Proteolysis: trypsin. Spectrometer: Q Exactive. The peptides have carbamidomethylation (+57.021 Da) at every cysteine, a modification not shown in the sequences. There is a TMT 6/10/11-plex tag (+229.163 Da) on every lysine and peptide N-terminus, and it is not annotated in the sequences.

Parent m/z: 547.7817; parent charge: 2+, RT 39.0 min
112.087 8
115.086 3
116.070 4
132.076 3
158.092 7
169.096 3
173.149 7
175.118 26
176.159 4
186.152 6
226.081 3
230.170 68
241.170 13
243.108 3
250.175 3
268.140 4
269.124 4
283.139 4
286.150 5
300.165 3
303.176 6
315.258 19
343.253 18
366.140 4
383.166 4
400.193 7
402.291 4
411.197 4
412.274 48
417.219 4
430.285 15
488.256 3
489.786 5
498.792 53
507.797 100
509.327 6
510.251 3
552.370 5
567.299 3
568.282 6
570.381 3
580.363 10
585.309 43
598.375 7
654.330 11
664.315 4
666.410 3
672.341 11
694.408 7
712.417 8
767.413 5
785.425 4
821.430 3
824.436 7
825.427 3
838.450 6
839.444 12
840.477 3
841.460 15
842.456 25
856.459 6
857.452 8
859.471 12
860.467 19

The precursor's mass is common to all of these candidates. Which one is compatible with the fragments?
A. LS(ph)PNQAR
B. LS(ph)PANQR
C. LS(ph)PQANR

LS(ph)PANQR, listed as B.

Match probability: 99%
Identified fragments: {"y1 +R": 175.12, "y2 +Q": 303.18, "y3 +N": 417.22, "y4 +A": 488.26, "y5 +P": 585.31, "b1 +L": 343.25, "b2 +S(ph)": 510.25, "y1-NH3": 158.09, "y2-NH3": 286.15, "y3-NH3": 400.19, "y5-NH3": 568.28, "y6-H3PO4": 654.33, "b2-H3PO4": 412.27, "b3-H3PO4": 509.33, "b4-H3PO4": 580.36, "b5-H3PO4": 694.41, "a1": 315.26, "parent-H3PO4++": 498.79, "internal PAN": 283.14, "internal PANQ": 411.20, "R-NH3 immonium": 112.09, "intact tag": 230.17}